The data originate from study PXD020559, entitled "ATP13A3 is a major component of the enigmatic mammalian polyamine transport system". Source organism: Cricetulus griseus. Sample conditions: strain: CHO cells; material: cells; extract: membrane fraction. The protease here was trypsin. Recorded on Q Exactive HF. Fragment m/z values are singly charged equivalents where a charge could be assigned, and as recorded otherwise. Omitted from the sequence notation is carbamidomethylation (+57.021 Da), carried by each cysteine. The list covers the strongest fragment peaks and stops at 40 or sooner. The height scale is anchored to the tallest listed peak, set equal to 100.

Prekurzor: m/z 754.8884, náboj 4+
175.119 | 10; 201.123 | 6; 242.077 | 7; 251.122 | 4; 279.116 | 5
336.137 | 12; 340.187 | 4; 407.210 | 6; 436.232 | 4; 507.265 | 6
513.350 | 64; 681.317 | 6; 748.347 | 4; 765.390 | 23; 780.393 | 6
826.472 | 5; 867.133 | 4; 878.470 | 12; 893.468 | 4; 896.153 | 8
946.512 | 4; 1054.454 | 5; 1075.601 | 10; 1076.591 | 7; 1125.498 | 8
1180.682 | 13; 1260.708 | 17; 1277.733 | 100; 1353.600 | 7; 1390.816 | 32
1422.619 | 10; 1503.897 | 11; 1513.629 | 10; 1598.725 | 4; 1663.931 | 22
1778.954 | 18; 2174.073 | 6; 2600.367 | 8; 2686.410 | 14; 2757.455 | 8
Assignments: none
Sequences that fit: not identified